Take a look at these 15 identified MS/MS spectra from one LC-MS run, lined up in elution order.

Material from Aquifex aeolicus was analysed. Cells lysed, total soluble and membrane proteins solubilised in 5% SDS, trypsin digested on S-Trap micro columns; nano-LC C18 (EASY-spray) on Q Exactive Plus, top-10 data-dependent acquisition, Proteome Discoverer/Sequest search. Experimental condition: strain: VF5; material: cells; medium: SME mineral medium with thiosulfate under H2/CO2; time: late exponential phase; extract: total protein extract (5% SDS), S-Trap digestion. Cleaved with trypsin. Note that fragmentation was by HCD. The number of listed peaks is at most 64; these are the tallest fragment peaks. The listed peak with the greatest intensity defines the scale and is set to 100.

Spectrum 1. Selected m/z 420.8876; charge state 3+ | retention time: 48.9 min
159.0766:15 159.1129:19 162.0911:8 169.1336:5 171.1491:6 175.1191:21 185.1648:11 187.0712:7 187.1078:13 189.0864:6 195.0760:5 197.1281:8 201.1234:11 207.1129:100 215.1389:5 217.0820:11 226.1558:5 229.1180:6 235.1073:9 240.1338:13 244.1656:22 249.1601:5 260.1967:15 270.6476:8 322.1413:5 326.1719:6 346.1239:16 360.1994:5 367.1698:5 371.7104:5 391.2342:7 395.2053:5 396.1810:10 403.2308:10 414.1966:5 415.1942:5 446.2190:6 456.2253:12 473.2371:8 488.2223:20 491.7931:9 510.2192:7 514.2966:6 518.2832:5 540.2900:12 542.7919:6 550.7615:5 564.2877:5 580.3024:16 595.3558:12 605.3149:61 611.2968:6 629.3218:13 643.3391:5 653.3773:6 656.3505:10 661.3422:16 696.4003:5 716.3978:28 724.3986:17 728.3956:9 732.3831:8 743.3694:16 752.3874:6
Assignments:
- 244.1656: y2 +PK
- 391.2342: y3 +F
- 716.3978: y6 +PVE
- 580.3024: y10++
- 159.0766: b2 +TG
- 226.1558: y2-H2O
- 542.7919: y9-H2O++
Match: TGEEKPVEFPK (90%)
Chemical formula: C57H89N13O19

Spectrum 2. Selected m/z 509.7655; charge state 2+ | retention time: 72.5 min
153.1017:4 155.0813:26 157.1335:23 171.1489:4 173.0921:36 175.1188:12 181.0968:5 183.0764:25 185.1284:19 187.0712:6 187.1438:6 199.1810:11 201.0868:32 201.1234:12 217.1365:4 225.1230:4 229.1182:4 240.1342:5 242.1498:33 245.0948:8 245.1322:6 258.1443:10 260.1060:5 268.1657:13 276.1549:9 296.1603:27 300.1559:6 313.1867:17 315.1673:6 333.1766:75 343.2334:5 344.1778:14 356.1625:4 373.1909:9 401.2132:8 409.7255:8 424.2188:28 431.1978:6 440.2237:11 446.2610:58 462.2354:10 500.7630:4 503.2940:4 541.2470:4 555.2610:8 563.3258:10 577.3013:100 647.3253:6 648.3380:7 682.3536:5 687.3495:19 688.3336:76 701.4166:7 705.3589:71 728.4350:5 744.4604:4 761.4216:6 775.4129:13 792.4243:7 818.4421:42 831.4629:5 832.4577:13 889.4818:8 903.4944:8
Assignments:
- 276.1549: y2 +EK
- 333.1766: y3 +G
- 446.2610: y4 +L
- 577.3013: y5 +M
- 705.3589: y6 +Q
- 818.4421: y7 +L
- 409.7255: y7++
- 889.4818: y8 +A
- 201.0868: b2 +EA
- 258.1443: y2-H2O
- 315.1673: y3-H2O
- 687.3495: y6-H2O
- 688.3336: y6-NH3
- 344.1778: y6-H2O++
- 401.2132: y7-NH3++
- 183.0764: b2-H2O
- 296.1603: b3-H2O
- 424.2188: b4-H2O
- 555.2610: b5-H2O
- 173.0921: a2
- 500.7630: precursor-H2O++
- 157.1335: AL-CO internal
- 185.1284: AL internal
- 187.0712: GE internal
- 217.1365: ML-CO internal
- 242.1498: LQ internal
- 245.1322: ML internal
- 260.1060: QM internal
- 300.1559: LGE internal
- 313.1867: ALQ internal
- 373.1909: LQM internal
- 431.1978: MLGE internal
Match: EALQMLGEK (99%)
Chemical formula: C43H75N11O15S

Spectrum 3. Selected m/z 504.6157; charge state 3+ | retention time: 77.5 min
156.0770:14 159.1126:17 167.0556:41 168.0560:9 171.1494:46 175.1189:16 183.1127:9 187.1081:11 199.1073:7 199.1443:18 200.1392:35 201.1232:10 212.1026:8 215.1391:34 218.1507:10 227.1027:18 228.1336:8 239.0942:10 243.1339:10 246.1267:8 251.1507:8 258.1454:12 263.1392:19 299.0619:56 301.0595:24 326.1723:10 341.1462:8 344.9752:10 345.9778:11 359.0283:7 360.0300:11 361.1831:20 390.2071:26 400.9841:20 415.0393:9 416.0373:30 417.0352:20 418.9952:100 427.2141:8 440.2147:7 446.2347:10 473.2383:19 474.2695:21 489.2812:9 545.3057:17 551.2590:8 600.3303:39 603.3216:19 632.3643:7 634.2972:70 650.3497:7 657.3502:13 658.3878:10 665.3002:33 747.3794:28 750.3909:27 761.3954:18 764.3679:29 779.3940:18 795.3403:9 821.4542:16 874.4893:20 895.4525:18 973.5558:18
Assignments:
- 632.3643: y5
- 874.4893: y7 +IE
- 973.5558: y8 +V
- 600.3303: y10++ +PE
- 657.3502: y11++ +N
- 199.1443: b2 +VV
- 258.1454: y2-H2O
- 171.1494: a2
Match: VVNPEVIEEVKEK (99%)
Chemical formula: C67H114N16O23
Looks chimeric with: LHNDANVLC[+57.0215]LGER/3 at m/z 504.25, with y1 175.1189, b2 251.1507, y3 361.1831, y4 474.2695, b5 551.2590, y5 634.2972, b6 665.3002, y6 747.3794, b7 764.3679

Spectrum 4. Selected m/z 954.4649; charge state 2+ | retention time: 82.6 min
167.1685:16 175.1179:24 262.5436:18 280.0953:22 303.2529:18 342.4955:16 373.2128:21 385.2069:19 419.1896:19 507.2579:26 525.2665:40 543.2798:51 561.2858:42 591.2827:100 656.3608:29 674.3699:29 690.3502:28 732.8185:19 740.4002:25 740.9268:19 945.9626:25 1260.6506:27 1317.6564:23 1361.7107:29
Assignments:
- 591.2827: y5
- 690.3502: y6 +V
- 1260.6506: y11
- 1361.7107: y12 +T
- 1317.6564: b12
- 945.9626: precursor-NH3++
Match: ESTTQTAEELKVPSMEK (90%)
Chemical formula: C79H134N20O32S

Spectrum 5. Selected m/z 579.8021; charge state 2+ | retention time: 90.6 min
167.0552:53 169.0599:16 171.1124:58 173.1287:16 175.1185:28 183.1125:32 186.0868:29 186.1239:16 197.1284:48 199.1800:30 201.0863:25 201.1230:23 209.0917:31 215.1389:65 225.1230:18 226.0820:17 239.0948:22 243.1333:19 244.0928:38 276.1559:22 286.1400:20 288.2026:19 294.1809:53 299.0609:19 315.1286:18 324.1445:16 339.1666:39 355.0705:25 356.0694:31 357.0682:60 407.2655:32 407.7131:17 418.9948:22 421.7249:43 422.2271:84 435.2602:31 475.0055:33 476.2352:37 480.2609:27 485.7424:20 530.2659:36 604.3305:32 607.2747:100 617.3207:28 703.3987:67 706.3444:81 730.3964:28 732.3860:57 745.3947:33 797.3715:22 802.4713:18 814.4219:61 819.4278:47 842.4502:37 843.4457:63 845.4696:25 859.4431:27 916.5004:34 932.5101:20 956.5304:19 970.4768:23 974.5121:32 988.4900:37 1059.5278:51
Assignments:
- 294.1809: y2 +FK
- 480.2609: y3 +W
- 617.3207: y4 +H
- 730.3964: y5 +L
- 859.4431: y6 +E
- 988.4900: y7 +E
- 1059.5278: y8 +A
- 530.2659: y8++
- 171.1124: b2 +VA
- 970.4768: y7-H2O
- 485.7424: y7-H2O++
Match: VAEELHWFK (99%)
Chemical formula: C56H79N13O14

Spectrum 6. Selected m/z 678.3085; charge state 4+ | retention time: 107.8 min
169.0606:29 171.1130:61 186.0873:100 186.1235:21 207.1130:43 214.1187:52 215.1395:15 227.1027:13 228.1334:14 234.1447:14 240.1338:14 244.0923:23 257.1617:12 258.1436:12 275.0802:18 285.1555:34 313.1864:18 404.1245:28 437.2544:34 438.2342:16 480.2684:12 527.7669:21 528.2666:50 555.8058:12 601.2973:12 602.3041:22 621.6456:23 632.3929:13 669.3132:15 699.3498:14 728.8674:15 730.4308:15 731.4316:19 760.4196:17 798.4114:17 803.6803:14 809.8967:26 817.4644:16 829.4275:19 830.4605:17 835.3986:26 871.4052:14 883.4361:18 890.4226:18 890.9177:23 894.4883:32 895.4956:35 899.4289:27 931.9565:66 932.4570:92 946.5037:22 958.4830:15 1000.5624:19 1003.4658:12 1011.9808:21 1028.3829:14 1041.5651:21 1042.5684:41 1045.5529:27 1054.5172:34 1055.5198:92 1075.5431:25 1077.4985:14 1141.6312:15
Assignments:
- 760.4196: y6
- 437.2544: y7++ +I
- 1045.5529: y9 +GD
- 809.8967: y13++
- 883.4361: y14++ +F
- 931.9565: y15++ +P
- 621.6456: y15+++
- 1011.9808: y16++ +C[+57.0215]
- 186.0873: b2 +AN
- 285.1555: b3 +V
- 258.1436: y2-NH3
- 1003.4658: y16-NH3++
- 169.0606: b2-NH3
- 257.1617: a3
- 404.1245: C[+57.0215]NE internal
- 932.4570: y15++ isotope
Match: ANVC[+57.0215]NEC[+57.0215]PFYC[+57.0215]HIGDIKEEVQK (90%)
Chemical formula: C115H176N32O38S3

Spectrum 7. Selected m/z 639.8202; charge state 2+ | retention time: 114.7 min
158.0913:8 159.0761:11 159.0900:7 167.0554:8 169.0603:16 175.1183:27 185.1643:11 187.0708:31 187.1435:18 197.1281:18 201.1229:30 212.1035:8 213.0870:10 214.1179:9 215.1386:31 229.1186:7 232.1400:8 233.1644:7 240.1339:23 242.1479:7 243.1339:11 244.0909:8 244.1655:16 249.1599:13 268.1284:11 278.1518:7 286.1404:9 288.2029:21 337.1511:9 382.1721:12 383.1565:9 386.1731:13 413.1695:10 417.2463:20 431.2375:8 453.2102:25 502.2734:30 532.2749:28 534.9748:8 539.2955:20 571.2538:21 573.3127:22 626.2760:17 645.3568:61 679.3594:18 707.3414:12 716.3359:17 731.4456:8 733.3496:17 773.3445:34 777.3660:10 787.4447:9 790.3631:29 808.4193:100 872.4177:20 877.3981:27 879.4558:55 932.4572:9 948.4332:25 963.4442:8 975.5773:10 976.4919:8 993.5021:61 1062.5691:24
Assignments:
- 175.1183: y1 +R
- 288.2029: y2 +L
- 417.2463: y3 +E
- 532.2749: y4 +D
- 645.3568: y5 +L
- 808.4193: y6 +Y
- 879.4558: y7 +A
- 993.5021: y8 +N
- 187.0708: b2 +EG
- 286.1404: b3 +V
- 158.0913: y1-NH3
- 169.0603: b2-H2O
- 268.1284: b3-H2O
- 382.1721: b4-H2O
- 383.1565: b4-NH3
- 453.2102: b5-H2O
- 159.0761: a2
- 201.1229: LD-CO internal
- 214.1179: VN internal
- 215.1386: EL-CO internal
- 229.1186: LD internal
- 243.1339: EL internal
Match: EGVNAYLDELR (99%)
Chemical formula: C55H87N15O20

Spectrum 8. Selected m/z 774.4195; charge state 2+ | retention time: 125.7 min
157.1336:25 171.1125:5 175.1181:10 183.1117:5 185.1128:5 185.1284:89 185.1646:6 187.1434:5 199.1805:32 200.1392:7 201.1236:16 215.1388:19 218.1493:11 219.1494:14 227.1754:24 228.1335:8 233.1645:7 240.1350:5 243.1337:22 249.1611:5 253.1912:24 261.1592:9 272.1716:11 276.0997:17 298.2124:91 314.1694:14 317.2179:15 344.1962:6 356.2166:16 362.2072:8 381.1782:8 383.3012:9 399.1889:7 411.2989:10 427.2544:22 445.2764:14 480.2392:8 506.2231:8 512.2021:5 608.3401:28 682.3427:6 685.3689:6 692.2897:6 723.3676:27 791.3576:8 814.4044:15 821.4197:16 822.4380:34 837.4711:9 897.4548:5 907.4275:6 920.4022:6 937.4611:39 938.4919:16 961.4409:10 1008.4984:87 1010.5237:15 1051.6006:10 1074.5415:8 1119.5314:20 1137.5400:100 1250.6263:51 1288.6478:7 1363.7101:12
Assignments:
- 218.1493: y2 +AK
- 317.2179: y3 +V
- 445.2764: y4 +Q
- 608.3401: y5 +Y
- 723.3676: y6 +D
- 822.4380: y7 +V
- 937.4611: y8 +D
- 1008.4984: y9 +A
- 1137.5400: y10 +E
- 1250.6263: y11 +L
- 1363.7101: y12 +L
- 185.1284: b2 +LA
- 298.2124: b3 +L
- 411.2989: b4 +L
- 200.1392: y2-H2O
- 201.1236: y2-NH3
- 1119.5314: y10-H2O
- 157.1336: a2
- 383.3012: a4
- 171.1125: VA internal
- 199.1805: LL-CO internal
- 215.1388: LE-CO internal
- 227.1754: LL internal
- 228.1335: QV internal
- 243.1337: LE internal
- 314.1694: LEA internal
- 356.2166: LLE internal
- 427.2544: ALLE internal
- 506.2231: VDYQ internal
Match: LALLEADVDYQVAK (99%)
Chemical formula: C70H114N16O23

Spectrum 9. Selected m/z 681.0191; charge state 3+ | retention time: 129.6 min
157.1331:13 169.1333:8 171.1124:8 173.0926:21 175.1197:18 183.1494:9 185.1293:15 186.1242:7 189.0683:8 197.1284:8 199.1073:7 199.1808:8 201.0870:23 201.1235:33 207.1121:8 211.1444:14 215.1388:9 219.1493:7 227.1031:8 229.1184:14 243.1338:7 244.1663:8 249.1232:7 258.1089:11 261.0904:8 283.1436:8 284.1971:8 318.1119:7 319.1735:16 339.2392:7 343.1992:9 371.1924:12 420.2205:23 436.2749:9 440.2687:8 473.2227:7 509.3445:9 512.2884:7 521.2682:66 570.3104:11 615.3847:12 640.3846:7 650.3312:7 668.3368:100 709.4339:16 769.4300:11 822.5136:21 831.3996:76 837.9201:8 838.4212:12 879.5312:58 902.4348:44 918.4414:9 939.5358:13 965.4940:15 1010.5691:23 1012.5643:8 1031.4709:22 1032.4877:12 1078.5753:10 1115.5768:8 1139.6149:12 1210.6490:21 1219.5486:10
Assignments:
- 175.1197: y1 +R
- 319.1735: y3 +GS
- 420.2205: y4 +T
- 521.2682: y5 +T
- 668.3368: y6 +F
- 831.3996: y7 +Y
- 902.4348: y8 +A
- 1031.4709: y9 +E
- 1219.5486: y11 +GM
- 201.0870: b2 +AE
- 258.1089: b3 +G
- 371.1924: b4 +I
- 822.5136: b8
- 879.5312: b9 +G
- 440.2687: b9++
- 1010.5691: b10 +M
- 1139.6149: b11 +E
- 570.3104: b11++
- 1210.6490: b12 +A
- 650.3312: y6-H2O
- 173.0926: a2
- 343.1992: a4
- 171.1124: GI internal
- 183.1494: PI-CO internal
- 189.0683: GM internal
- 211.1444: PI internal
- 249.1232: FT internal
- 261.0904: ME internal
- 284.1971: IIG internal
- 318.1119: GME internal
- 339.2392: IKP internal
- 512.2884: PIIGM internal
Match: AEGIKPIIGMEAYFTTGSR (99%)
Chemical formula: C91H145N23O28S

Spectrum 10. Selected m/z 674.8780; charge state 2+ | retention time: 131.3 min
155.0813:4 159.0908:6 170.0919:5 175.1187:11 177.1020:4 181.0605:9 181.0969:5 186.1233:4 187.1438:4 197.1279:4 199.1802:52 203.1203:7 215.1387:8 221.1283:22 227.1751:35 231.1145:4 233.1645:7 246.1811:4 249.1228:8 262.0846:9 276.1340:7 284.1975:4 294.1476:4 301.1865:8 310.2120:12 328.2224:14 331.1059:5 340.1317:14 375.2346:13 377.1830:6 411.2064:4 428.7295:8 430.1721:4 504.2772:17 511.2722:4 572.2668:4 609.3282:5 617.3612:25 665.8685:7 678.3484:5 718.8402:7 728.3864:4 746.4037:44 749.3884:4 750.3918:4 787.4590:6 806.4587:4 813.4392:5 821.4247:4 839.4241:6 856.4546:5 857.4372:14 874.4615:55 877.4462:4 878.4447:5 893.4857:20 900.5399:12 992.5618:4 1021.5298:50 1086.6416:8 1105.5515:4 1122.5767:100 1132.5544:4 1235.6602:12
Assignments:
- 175.1187: y1 +R
- 375.2346: y3 +SL
- 504.2772: y4 +E
- 617.3612: y5 +I
- 746.4037: y6 +E
- 874.4615: y7 +Q
- 1021.5298: y8 +F
- 511.2722: y8++
- 1122.5767: y9 +T
- 1235.6602: y10 +L
- 227.1751: b2 +IL
- 328.2224: b3 +T
- 728.3864: y6-H2O
- 856.4546: y7-H2O
- 857.4372: y7-NH3
- 428.7295: y7-H2O++
- 1105.5515: y9-NH3
- 609.3282: y10-H2O++
- 310.2120: b3-H2O
- 199.1802: a2
- 665.8685: precursor-H2O++
- 187.1438: LT-CO internal
- 197.1279: LT-H2O internal
- 215.1387: LT internal
- 221.1283: TF-CO internal
- 231.1145: TF-H2O internal
- 249.1228: TF internal
- 276.1340: FQ internal
- 377.1830: TFQ internal
Match: ILTFQEIESLR (99%)
Chemical formula: C61H101N15O19
Looks chimeric with: AGTENVPGIVGFGAAAELAM[+15.9949]K/3 at m/z 673.68, with y2 294.1476, b6 572.2668, y6 678.3484, y7 749.3884, b9 839.4241, y9 877.4462

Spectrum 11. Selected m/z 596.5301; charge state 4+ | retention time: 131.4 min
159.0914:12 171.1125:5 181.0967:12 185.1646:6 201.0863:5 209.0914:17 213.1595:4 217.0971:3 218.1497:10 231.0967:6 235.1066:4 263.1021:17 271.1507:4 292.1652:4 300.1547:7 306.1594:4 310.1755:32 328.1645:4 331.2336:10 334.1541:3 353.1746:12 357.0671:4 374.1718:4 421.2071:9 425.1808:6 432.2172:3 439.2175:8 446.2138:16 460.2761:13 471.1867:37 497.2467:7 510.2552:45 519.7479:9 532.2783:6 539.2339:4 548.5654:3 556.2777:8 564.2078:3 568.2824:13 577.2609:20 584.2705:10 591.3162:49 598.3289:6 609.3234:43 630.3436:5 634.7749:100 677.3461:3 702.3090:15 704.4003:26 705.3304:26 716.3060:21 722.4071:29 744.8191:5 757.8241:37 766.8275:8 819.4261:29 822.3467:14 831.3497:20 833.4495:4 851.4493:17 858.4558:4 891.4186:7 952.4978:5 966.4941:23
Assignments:
- 310.1755: y2 +YK
- 439.2175: y3 +E
- 510.2552: y4 +A
- 609.3234: y5 +V
- 722.4071: y6 +L
- 851.4493: y7 +E
- 952.4978: y8 +T
- 271.1507: b2 +RN
- 497.2467: b4 +PE
- 568.2824: b5 +A
- 353.1746: b6++ +H
- 891.4186: b7 +W
- 446.2138: b7++
- 519.7479: b8++ +F
- 577.2609: b9++ +D
- 634.7749: b10++ +D
- 716.3060: b11++ +Y
- 766.8275: b12++ +T
- 831.3497: b13++ +E
- 292.1652: y2-H2O
- 421.2071: y3-H2O
- 591.3162: y5-H2O
- 704.4003: y6-H2O
- 757.8241: b12-H2O++
- 822.3467: b13-H2O++
- 171.1125: VA internal
- 185.1646: LV-CO internal
- 201.0863: EA internal
- 213.1595: LV internal
- 231.0967: TE internal
- 235.1066: FD-CO internal
- 263.1021: FD internal
- 300.1547: VAE internal
- 306.1594: WF-CO internal
- 334.1541: WF internal
- 564.2078: WFDD internal
- 159.0914: immonium W
Match: RNPEAHWFDDYTELVAEYK (99%)
Chemical formula: C109H151N27O34
Looks chimeric with: EPFDIMELAK/2 at m/z 596.80, with y2 218.1497, y3 331.2336, b3 374.1718, y4 460.2761, y7 819.4261, y8 966.4941

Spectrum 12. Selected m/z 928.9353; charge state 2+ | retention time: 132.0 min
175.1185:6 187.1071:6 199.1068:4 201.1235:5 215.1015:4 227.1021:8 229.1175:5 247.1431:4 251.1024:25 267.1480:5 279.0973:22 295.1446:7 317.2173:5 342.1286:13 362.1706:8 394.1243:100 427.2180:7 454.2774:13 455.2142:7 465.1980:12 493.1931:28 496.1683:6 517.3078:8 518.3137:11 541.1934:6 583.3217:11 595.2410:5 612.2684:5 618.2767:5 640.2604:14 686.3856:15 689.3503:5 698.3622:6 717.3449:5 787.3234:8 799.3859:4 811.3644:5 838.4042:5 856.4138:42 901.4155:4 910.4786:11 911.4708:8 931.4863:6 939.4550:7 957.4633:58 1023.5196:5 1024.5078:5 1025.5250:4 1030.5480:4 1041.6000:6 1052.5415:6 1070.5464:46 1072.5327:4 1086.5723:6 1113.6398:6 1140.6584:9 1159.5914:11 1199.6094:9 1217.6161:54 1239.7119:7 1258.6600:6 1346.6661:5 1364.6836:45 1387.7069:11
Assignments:
- 317.2173: y3 +GLK
- 454.2774: y4 +H
- 583.3217: y5 +E
- 856.4138: y8 +GTD
- 957.4633: y9 +T
- 1070.5464: y10 +L
- 1217.6161: y11 +F
- 1364.6836: y12 +F
- 279.0973: b2 +DY
- 394.1243: b3 +D
- 493.1931: b4 +V
- 640.2604: b5 +F
- 787.3234: b6 +F
- 838.4042: y8-H2O
- 939.4550: y9-H2O
- 1052.5415: y10-H2O
- 1199.6094: y11-H2O
- 1346.6661: y12-H2O
- 251.1024: a2
- 465.1980: a4
- 612.2684: a5
- 187.1071: DV-CO internal
- 215.1015: DV internal
- 247.1431: VF internal
- 267.1480: FF-CO internal
- 295.1446: FF internal
- 362.1706: DVF internal
Match: DYDVFFLTGTDEHGLK (99%)
Chemical formula: C85H121N19O28

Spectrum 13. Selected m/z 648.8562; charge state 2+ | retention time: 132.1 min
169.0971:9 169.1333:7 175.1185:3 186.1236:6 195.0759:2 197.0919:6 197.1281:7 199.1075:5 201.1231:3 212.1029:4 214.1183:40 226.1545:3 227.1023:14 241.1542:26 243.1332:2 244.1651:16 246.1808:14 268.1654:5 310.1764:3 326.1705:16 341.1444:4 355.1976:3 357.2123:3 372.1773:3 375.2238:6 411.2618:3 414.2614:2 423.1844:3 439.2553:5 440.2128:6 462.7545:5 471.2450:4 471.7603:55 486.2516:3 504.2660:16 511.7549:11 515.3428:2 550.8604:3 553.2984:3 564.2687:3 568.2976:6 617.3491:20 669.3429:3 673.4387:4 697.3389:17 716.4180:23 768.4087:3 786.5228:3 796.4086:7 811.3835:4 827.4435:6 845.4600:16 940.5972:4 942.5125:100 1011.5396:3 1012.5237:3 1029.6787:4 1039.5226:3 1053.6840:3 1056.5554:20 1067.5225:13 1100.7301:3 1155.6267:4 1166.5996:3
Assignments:
- 246.1808: y2 +VK
- 375.2238: y3 +E
- 504.2660: y4 +E
- 617.3491: y5 +I
- 716.4180: y6 +V
- 845.4600: y7 +E
- 942.5125: y8 +P
- 471.7603: y8++
- 1056.5554: y9 +N
- 1155.6267: y10 +V
- 241.1542: b2 +[+42.0106]-VV
- 355.1976: b3 +N
- 357.2123: y3-H2O
- 486.2516: y4-H2O
- 827.4435: y7-H2O
- 462.7545: y8-H2O++
- 1039.5226: y9-NH3
- 564.2687: b5-NH3
- 186.1236: VN-CO internal
- 199.1075: PE-CO internal
- 212.1029: NP internal
- 214.1183: VN internal
- 227.1023: PE internal
- 243.1332: IE internal
- 326.1705: PEV internal
- 341.1444: NPE internal
- 372.1773: IEE internal
- 439.2553: PEVI internal
- 440.2128: VNPE internal
- 471.2450: EVIE internal
- 568.2976: PEVIE internal
- 697.3389: PEVIEE internal
Match: [+42.0106]-VVNPEVIEEVK (99%)
Chemical formula: C58H97N13O20

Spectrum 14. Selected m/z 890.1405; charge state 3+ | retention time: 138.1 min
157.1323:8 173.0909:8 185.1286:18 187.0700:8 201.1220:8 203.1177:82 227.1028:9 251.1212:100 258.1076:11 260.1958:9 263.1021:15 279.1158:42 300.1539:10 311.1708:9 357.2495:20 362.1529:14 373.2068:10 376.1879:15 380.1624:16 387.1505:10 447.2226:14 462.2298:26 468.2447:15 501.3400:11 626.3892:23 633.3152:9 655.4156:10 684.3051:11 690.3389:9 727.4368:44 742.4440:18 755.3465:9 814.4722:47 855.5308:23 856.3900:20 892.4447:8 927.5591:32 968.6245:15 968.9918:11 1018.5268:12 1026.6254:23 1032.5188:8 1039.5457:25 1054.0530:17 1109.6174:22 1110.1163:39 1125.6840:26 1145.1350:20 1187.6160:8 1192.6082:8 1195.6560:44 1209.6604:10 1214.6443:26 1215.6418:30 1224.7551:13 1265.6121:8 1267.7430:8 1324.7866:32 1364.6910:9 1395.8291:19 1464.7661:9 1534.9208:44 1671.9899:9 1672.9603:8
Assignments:
- 260.1958: y2 +IK
- 501.3400: y4 +LQ
- 727.4368: y6 +PE
- 814.4722: y7 +S
- 927.5591: y8 +L
- 1026.6254: y9 +V
- 1125.6840: y10 +V
- 1224.7551: y11 +V
- 1534.9208: y14 +PNV
- 1671.9899: y15 +H
- 1109.6174: y20++
- 1145.1350: y21++ +A
- 1195.6560: y22++ +T
- 279.1158: b2 +FM
- 380.1624: b3 +T
- 362.1529: b3-H2O
- 251.1212: a2
- 173.0909: TA internal
- 201.1220: LS internal
- 227.1028: PE internal
- 311.1708: PNV internal
- 468.2447: PELQ internal
- 1110.1163: y20++ isotope
Match: FMTAGNDFIHPNVVVVLSPELQIK (99%)
Chemical formula: C123H194N30O34S
Looks chimeric with: FDIALAVEADGVHLPEQSFPPSVVK/3 at m/z 889.14, with b2 263.1021, b3 376.1879, b4 447.2226, y6 626.3892, y11 1214.6443

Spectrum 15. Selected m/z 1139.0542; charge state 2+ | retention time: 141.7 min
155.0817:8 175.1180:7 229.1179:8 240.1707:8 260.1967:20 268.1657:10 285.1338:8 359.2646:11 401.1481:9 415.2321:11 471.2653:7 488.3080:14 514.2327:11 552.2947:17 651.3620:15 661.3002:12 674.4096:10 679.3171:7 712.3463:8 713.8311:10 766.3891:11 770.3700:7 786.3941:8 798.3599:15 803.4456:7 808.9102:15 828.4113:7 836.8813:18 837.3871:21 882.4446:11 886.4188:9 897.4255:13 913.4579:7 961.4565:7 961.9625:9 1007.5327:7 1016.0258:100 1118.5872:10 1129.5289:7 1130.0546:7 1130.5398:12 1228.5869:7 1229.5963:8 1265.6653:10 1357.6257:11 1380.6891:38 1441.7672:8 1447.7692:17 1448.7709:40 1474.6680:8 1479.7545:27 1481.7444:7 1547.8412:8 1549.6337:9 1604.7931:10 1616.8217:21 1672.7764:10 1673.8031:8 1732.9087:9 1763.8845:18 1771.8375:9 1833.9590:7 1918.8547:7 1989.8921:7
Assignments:
- 260.1967: y2 +IK
- 359.2646: y3 +V
- 488.3080: y4 +E
- 674.4096: y6 +SV
- 803.4456: y7 +E
- 1118.5872: y10 +SEV
- 1265.6653: y11 +F
- 1380.6891: y12 +D
- 1479.7545: y13 +V
- 1616.8217: y14 +H
- 808.9102: y14++
- 1763.8845: y15 +F
- 882.4446: y15++
- 1016.0258: y18++ +PGI
- 401.1481: b4
- 514.2327: b5 +I
- 661.3002: b6 +F
- 798.3599: b7 +H
- 897.4255: b8 +V
- 1474.6680: b13
- 1918.8547: b17
- 770.3700: a7
- 1130.0546: precursor-H2O++
- 1130.5398: precursor-NH3++
- 155.0817: PG internal
- 229.1179: EV internal
- 268.1657: PGI internal
- 285.1338: FH internal
- 415.2321: PGIF internal
- 552.2947: PGIFH internal
- 651.3620: PGIFHV internal
Match: MDPGIFHVDFSEVESVEVIK (99%)
Chemical formula: C103H157N23O33S